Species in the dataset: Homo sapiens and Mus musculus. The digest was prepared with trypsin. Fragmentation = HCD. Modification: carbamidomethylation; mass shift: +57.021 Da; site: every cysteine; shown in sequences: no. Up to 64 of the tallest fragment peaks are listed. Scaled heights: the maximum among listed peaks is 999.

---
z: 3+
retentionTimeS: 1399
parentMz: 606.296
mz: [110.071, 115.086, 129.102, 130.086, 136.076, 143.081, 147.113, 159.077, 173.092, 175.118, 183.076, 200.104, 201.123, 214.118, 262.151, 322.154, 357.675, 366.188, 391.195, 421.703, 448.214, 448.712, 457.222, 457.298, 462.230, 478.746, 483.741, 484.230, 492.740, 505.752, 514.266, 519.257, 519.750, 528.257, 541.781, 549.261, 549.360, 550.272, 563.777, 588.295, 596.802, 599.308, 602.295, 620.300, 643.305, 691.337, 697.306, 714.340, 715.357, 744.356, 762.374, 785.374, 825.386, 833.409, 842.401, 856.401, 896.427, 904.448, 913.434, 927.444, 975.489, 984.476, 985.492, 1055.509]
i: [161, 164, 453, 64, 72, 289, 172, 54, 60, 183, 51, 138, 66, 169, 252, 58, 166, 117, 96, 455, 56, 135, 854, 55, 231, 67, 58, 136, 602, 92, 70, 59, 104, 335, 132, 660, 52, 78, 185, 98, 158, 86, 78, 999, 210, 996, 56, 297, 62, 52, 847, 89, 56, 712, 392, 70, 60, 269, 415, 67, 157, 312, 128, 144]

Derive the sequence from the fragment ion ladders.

The precursor is at m/z 606.296, its charge is 3+, and its neutral mass is 1815.866 Da.

The y-ion series, read from the C-terminus, with a start of 19.018 (water plus a proton):
y1 175.118: +156.100 = R
y2 262.151: +87.033 = S
y3 391.195: +129.044 = E
y4 462.230: +71.035 = A
y5 549.261: +87.031 = S
y6 620.300: +71.039 = A
y7 691.337: +71.037 = A
y8 762.374: +71.037 = A
y9 833.409: +71.035 = A
y10 904.448: +71.039 = A
y11 975.489: +71.041 = A
The last y ion falls 841.38 short of MH+, which corresponds to a stretch that the mass alone does not identify

Here is the b series, read from the N-terminus and starting from a proton (1.007):
b ion 514.266: +513.259 = a stretch that the mass alone does not identify
b ion 643.305: +129.039 = E
b ion 714.340: +71.035 = A
b ion 842.401: +128.061 = Q
b ion 913.434: +71.033 = A
b ion 984.476: +71.042 = A
b ion 1055.509: +71.033 = A

Reading, N- to C-terminus: {513.259}EAQAAAAAASAESR (unresolved stretches are given as masses).

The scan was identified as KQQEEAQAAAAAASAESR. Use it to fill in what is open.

513.259 = KQQE (calculated 513.255)
The peptide's calculated mass is 1815.871 Da.

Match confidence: 0.99
Explained peaks: 115.09 = int(AA-CO) | 143.08 = int(AA) | 159.08 = int(AS) | 175.12 = y_1 | 200.10 = int(AQ) | 214.12 = int(AAA) | 262.15 = y_2 | 322.15 = b_5 2+ | 357.68 = b_6 2+ | 391.20 = y_3 | 421.70 = b_7 2+ | 448.21 = b_8-H2O 2+ | 448.71 = b_8-NH3 2+ | 457.22 = b_8 2+ | 462.23 = y_4 | 483.74 = b_9-H2O 2+ | 484.23 = b_9-NH3 2+ | 492.74 = b_9 2+ | 514.27 = b_4 | 519.26 = b_10-H2O 2+ | 519.75 = b_10-NH3 2+ | 528.26 = b_10 2+ | 549.26 = y_5 | 563.78 = b_11 2+ | 602.30 = y_6-H2O | 620.30 = y_6 | 643.31 = b_5 | 691.34 = y_7 | 714.34 = b_6 | 744.36 = y_8-H2O | 762.37 = y_8 | 833.41 = y_9 | 842.40 = b_7 | 904.45 = y_10 | 913.43 = b_8 | 975.49 = y_11 | 984.48 = b_9 | 1055.51 = b_10